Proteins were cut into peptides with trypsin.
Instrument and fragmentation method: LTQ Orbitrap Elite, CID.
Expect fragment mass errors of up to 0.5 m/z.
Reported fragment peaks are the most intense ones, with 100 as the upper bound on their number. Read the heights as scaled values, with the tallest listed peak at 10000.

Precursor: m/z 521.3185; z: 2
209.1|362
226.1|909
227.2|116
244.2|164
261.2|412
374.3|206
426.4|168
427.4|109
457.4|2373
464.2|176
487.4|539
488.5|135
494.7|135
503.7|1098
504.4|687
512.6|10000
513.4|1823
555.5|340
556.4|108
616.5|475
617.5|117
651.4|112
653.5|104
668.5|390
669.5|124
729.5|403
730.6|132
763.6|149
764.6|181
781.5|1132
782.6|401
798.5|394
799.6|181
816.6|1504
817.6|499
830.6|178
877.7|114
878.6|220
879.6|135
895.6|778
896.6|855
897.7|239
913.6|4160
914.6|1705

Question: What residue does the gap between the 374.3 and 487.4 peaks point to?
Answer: Gap 113.1: leucine or isoleucine (L/I), residue mass 113.1.

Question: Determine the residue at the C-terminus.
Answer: It is lysine (K).

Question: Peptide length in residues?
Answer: Number of residues: 9.

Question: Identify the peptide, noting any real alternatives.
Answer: KPSIELLNK (prob. 0.99)

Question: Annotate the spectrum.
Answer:
512.6 → prec-H2O(2+)
913.6 → y8
457.4 → y8(2+)
914.6 → y8+i
816.6 → y7
781.5 → b7
226.1 → b2
896.6 → y8-NH3
487.4 → y4
817.6 → y7+i
616.5 → y5
261.2 → y2
729.5 → y6
782.6 → b7+i
798.5 → y7-H2O
668.5 → b6
209.1 → b2-NH3
555.5 → b5
897.7 → y8-NH3+i
878.6 → b8-NH3
374.3 → y3
879.6 → b8-NH3+i
488.5 → y4+i
730.6 → y6+i
669.5 → b6+i
617.5 → y5+i
556.4 → b5+i

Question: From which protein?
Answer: DNA translocase FtsK (KRQ00_000517, A0A9P3U0Q1), residues 338 to 346 (not unique: other genes encoding it, 2).

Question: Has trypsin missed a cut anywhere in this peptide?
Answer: None present.

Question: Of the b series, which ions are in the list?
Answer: b2, b5, b6 and b7.